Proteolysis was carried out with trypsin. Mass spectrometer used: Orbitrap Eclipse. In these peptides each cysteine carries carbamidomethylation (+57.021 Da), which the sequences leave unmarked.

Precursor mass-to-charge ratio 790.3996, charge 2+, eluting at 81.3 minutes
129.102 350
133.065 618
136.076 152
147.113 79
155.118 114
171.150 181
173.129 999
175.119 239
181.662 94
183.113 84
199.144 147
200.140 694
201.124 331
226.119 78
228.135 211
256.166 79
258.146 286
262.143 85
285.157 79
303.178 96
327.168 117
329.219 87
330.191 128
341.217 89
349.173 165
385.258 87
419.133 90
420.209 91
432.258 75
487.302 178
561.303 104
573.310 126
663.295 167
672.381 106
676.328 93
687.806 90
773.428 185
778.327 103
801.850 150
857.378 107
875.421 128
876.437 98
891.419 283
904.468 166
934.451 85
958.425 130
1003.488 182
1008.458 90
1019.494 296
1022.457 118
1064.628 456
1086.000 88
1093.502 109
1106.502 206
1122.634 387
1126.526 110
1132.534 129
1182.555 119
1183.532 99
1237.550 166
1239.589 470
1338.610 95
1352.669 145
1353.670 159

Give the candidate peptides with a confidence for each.
NIIGYDMTVQAAQR, probability 99%

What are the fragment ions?
200.140 a2, 1239.589 y11, 1019.494 y9, 175.119 y1, 228.135 b2, 773.428 y7, 904.468 y8, 1353.670 y12 13C, 136.076 imm Y, 1352.669 y12, 573.310 y5, 1182.555 y10, 672.381 y6, 561.303 b5, 303.178 y2, 676.328 b6, 341.217 b3
Likely co-fragmented peptide: TVGVVANQPMHMSGAIDNEASDK (3+, m/z 791.04): 147.113 y1, 201.124 b2, 258.146 b3, 349.173 y3, 420.209 y4, 663.295 y6, 778.327 y7, 1106.502 y11